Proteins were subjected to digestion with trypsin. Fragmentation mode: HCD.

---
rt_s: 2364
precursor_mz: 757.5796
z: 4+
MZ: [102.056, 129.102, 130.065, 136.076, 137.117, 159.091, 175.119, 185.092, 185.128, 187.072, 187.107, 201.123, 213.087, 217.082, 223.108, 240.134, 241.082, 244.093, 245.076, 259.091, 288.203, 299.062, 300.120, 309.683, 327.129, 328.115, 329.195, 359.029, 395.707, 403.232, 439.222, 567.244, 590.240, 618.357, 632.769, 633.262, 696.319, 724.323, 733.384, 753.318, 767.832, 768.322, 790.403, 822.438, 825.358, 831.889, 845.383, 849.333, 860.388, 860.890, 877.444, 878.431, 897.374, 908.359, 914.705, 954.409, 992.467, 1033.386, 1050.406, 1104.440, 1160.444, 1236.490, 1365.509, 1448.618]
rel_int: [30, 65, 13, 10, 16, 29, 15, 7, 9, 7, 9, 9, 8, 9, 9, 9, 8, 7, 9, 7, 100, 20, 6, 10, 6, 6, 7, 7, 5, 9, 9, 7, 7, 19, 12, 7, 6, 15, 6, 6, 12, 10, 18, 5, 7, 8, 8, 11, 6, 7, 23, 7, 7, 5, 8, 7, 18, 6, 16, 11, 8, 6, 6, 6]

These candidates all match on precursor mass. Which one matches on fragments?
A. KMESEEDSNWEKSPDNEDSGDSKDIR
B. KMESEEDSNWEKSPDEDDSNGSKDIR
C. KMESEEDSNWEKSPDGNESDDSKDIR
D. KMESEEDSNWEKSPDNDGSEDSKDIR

Result: A, KMESEEDSNWEKSPDNEDSGDSKDIR. Ion types: b and y; matched: 18 for A, 12 for B, 13 for C and 13 for D.

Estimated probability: 99%
Identified fragments: 102.06 E immonium | 159.09 W immonium | 175.12 y1 | 185.09 int. SP | 213.09 int. PD | 217.08 int. ES | 241.08 int. EE-H2O | 244.09 int. NE | 245.08 int. ED | 259.09 int. EE | 288.20 y2 | 300.12 int. SPD | 309.68 y5²⁺ | 327.13 int. PDN | 395.71 y7²⁺ | 403.23 y3 | 439.22 y8²⁺ | 618.36 y5 | 724.32 y13²⁺ | 733.38 y6 | 753.32 parent-NH3⁴⁺ | 767.83 y14²⁺ | 790.40 y7 | 831.89 y15²⁺ | 849.33 b7 | 877.44 y8 | 992.47 y9 | 1033.39 b9-NH3 | 1050.41 b9 | 1236.49 b10 | 1365.51 b11